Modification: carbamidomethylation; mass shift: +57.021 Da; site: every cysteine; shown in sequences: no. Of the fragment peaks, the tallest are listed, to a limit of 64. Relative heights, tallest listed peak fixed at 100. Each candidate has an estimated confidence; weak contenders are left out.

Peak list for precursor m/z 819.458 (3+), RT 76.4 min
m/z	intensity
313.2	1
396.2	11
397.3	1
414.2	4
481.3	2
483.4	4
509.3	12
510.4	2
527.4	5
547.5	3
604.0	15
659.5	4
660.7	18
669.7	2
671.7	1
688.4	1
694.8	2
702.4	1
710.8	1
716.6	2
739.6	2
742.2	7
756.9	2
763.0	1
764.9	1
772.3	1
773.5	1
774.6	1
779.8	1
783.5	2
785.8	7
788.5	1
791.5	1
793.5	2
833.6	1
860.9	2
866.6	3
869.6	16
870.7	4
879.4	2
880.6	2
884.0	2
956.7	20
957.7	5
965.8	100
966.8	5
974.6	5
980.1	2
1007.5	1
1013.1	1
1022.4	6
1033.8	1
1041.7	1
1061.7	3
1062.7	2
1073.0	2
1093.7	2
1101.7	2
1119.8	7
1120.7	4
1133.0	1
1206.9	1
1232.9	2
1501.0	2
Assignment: (fo)-GLNTIPLFVQLLYSPIENIQR - fair, 80%
Assignments:
y5+: 659.5
y7+: 869.6
y8+: 956.7
y9+: 1119.8
y10+: 1232.9
y14++: 860.9
y16++: 965.8
y17++: 1022.4
y18++: 1073.0
b4+: 414.2
b5+: 527.4
b4-H2O+: 396.2
b5-H2O+: 509.3
b8-H2O+: 866.6
b10-H2O+: 1093.7
b10-H2O++: 547.5
b11-H2O++: 604.0
b12-H2O++: 660.7
b13-H2O++: 742.2
b14-H2O++: 785.8
b4-H2O+ isotope: 397.3
y7+ isotope: 870.7
y8+ isotope: 957.7
y9+ isotope: 1120.7

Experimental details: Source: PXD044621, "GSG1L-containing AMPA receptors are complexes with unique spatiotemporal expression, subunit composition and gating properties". Sample origin: Rattus norvegicus. The sample: material: brain membranes; extract: affinity purified protein complexes, in-gel tryptic digest. enzyme=trypsin. Instrument | LTQ Orbitrap Elite. Expect fragment mass errors of up to 0.5 m/z.